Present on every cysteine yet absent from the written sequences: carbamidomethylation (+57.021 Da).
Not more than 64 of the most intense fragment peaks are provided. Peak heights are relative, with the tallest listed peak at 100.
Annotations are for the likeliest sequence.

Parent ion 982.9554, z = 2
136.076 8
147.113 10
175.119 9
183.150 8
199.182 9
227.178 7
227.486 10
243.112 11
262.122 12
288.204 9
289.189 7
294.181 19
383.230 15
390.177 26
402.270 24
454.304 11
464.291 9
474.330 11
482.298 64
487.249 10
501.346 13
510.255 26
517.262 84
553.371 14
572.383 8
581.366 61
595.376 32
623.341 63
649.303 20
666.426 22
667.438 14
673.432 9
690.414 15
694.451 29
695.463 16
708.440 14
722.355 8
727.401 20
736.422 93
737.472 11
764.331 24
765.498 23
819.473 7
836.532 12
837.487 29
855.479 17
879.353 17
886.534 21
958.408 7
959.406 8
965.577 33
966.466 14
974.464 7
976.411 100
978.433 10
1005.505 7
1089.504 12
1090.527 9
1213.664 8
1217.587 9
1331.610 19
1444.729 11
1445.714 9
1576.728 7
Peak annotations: 175.119 y1; 649.303 y5; 764.331 y6; 879.353 y7; 976.411 y8; 1089.504 y9; 1331.610 y11; 262.122 b2; 390.177 b3; 958.408 y8-H2O; 136.076 Imm-Y; 959.406 y8-H2O iso1
ID: FNQMLNQIPN(+0.98)DYHSSR 99%
Molecular formula: C84H125N25O28S | Calculated mass: 1963.8847 Da | Precursor mass error: +5.9 ppm | Backbone bonds with an ion: 9 of 15 | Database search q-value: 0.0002 | Neutral mass: 1963.896 Da | Residues the ladder does not order: F1-N2, M4-L5, N6-Q7, Y12-S15

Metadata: Sampled organism(s): Bos taurus. The study follows how the rumen epithelium of dairy calves changes in protein make-up from birth to after weaning. Male Holstein calves were sampled at day 0, 30, 60 and 90 of age, five per age. Their rumen epithelium was profiled by label-free shotgun proteomics. Sample conditions: strain: Holstein; material: rumen epithelium. Cleavage enzyme: trypsin. Instrument: Q Exactive HF; fragmentation: HCD.